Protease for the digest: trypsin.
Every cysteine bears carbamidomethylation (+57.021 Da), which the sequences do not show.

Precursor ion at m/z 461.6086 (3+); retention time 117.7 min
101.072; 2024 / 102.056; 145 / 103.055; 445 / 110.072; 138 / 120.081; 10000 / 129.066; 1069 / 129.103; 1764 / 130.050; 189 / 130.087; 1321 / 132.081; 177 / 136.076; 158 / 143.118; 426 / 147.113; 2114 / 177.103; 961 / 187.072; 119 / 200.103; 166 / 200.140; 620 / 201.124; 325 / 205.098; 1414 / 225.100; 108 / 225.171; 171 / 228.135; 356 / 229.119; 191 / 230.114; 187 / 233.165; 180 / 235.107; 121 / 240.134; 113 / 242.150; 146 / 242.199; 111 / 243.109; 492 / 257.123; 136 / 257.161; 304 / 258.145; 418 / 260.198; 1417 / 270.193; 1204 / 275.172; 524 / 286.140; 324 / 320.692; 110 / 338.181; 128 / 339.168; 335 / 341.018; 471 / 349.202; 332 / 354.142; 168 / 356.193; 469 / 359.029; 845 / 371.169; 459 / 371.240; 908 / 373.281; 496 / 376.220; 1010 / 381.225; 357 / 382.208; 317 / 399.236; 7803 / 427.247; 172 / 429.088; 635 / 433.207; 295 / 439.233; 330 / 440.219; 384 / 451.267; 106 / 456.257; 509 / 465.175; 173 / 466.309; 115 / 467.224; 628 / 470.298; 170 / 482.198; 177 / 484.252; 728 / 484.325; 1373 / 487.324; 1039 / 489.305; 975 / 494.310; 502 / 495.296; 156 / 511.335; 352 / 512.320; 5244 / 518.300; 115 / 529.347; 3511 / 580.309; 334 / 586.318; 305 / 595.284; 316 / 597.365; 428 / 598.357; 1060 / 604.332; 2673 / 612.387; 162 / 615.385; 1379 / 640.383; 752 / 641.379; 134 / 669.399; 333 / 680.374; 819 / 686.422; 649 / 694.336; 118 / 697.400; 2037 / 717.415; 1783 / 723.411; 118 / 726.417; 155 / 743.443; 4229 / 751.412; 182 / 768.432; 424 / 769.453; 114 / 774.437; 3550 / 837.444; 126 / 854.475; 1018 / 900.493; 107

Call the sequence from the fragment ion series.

The precursor m/z of 461.6086 at charge 3+ translates to a neutral mass of 1381.804 Da.

For the y series, read from the C-terminus and start from water plus a proton (19.018):
y1 147.113: +128.095 = K
y2 260.198: +113.085 = L/I
y3 373.281: +113.083 = L/I
y4 487.324: +114.043 = N
y5 615.385: +128.061 = Q
y6 686.422: +71.037 = A
y7 743.443: +57.021 = G
Taking the last y ion from MH+ leaves 639.37 = a stretch that the mass alone does not identify

b series read N-terminus first; origin at a proton (1.007):
b2 270.193: +269.186 = possibly L/I + R
b3 399.236: +129.043 = E
b4 512.320: +113.084 = L/I
b5 640.383: +128.063 = Q
b6 697.400: +57.017 = G
b7 768.432: +71.032 = A

What the steps support is {269.186}ELQGAQNLLK; they leave the rest open. L is written for L/I.

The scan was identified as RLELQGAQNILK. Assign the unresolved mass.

Gap 269.186 -> RL (269.185)
Calculated mass 1381.804 Da; observed 1381.804 Da.

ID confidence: 0.99
Identified fragments: imm. Q 101.07, imm. E 102.06, int. GA 129.07, y1-H2O 129.10, y1-NH3 130.09, y1 147.11, int. AQ 200.10, int. NI-CO 200.14, int. NI 228.14, int. LQ 242.15, a2 242.20, int. QN 243.11, int. QGA 257.12, y2 260.20, b2 270.19, b5^2 320.69, b6^2 349.20, int. QNI 356.19, int. GAQN 371.17, a3 371.24, y3 373.28, b3-H2O 381.23, b3-NH3 382.21, b3 399.24, y4-NH3 470.30, a4 484.33, y4 487.32, b4-H2O 494.31, b4-NH3 495.30, b4 512.32, y5-NH3 598.36, a5 612.39, y5 615.39, b5 640.38, y6-NH3 669.40, b6-NH3 680.37, y6 686.42, b6 697.40, y7-NH3 726.42, y7 743.44, b7-NH3 751.41, b7 768.43, y8-NH3 854.48